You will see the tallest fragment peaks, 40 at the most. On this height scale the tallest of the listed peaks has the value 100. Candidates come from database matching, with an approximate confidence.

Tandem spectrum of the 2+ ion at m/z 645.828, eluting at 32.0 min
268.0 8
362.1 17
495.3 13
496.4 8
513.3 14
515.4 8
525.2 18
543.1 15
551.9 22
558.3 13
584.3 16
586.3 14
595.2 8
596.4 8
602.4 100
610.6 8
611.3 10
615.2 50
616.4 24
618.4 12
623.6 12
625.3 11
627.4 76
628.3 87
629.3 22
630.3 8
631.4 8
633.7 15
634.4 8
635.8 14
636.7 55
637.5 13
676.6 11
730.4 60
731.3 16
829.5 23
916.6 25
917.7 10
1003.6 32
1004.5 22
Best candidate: TSVSSVDGPVSQK, probability 99%
Modified residues: none; Monoisotopic mass: 1289.6463 Da; Backbone bonds with an ion: 9 of 12; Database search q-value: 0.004; Protein: Sentrin-specific protease 5 (SENP5, Q96HI0); Position in protein: 420-432; Species: Homo sapiens; Precursor neutral mass: 1289.641 Da; Residues whose order the peaks leave open: P9-V10, S11-K13
Explained peaks: 362.1: y3, 551.9: y11^2+, 558.3: y5, 595.2: y12^2+, 615.2: y6, 616.4: y6 isotope, 636.7: p-H2O^2+, 730.4: y7, 731.3: y7 isotope, 829.5: y8, 916.6: y9, 917.7: y9 isotope, 1003.6: y10, 1004.5: y10 isotope

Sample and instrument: Sample organism: Homo sapiens. Digestion of the proteins employed trypsin. Mass spectrometer LTQ Orbitrap Velos, fragmentation CID. Low-resolution MS/MS; allow 0.5 m/z on fragment masses.